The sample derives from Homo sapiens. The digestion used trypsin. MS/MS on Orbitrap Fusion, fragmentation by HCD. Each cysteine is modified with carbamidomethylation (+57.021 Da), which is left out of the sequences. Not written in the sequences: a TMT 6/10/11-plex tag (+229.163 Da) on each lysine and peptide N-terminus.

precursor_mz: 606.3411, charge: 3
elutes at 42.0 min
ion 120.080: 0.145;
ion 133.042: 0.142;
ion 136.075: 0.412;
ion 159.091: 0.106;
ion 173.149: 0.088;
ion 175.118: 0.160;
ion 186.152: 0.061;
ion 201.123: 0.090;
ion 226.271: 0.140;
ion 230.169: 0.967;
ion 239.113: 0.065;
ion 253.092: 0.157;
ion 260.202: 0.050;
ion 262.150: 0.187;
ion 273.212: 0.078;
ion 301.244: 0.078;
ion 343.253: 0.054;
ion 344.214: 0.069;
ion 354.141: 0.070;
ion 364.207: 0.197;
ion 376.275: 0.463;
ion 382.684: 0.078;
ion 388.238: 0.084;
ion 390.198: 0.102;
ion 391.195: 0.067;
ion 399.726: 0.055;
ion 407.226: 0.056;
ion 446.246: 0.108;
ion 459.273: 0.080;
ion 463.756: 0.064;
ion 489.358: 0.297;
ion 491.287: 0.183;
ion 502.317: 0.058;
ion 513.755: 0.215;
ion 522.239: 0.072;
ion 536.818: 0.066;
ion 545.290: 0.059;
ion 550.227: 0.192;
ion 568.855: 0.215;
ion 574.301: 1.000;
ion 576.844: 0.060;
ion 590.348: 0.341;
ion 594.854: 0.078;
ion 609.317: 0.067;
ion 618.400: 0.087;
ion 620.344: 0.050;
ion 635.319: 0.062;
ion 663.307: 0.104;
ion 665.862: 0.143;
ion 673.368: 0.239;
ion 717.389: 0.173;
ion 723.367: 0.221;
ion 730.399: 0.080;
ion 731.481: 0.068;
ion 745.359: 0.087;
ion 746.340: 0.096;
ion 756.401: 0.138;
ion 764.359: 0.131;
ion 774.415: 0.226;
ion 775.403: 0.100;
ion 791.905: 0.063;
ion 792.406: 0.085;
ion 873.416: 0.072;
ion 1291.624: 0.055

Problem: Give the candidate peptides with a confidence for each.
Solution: NFVHAQCLELK 99%

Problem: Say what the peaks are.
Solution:
  230.169 intact tag
  376.275 y1
  590.348 b3
  489.358 y2
  364.207 b4++
  120.080 imm. F
  133.042 imm. C(cam)
  618.400 y3
  344.214 b1
  731.481 y4
  463.756 b6++
  399.726 b5++